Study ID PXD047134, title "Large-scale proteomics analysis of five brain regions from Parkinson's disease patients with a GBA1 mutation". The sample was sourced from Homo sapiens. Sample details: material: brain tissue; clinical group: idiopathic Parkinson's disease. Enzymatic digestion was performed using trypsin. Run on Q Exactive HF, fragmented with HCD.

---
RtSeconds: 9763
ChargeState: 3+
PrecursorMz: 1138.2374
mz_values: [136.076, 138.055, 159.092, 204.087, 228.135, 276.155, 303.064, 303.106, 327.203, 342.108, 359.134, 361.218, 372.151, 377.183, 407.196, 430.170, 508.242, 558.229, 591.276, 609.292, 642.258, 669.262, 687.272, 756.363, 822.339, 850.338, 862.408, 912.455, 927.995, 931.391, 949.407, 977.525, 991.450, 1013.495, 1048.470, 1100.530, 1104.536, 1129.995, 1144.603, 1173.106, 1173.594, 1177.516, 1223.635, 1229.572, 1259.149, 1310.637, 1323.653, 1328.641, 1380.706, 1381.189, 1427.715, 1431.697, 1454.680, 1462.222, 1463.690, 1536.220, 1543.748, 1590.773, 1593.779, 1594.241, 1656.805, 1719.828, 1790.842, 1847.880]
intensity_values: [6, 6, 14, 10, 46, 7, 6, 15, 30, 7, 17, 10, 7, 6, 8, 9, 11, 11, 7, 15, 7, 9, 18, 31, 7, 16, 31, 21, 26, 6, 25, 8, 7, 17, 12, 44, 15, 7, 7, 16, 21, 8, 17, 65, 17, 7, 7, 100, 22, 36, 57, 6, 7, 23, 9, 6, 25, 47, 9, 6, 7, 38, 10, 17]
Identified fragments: 361.218 [y3]; 862.408 [y8]; 991.450 [y9]; 1104.536 [y10]; 1431.697 [y13]; 927.995 [y17++]; 977.525 [y18++]; 1144.603 [y21++]; 1173.106 [y22++]; 1223.635 [y23++]; 1259.149 [y24++]; 1323.653 [y25++]; 1380.706 [y26++]; 1462.222 [y27++]; 1543.748 [y28++]; 228.135 [b2]; 327.203 [b3]; 377.183 [NVY internal]; 136.076 [Imm-Y]
Likeliest peptide: INVYYNEATGGNYVPRAVLVDLEPGTMDSVR (0.99)
Modified residues: none
Theoretical neutral mass: 3411.6769 Da
Precursor mass error: +3.9 ppm
Cleavages seen: 16 of 30
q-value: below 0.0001
Observed mass: 3411.690 Da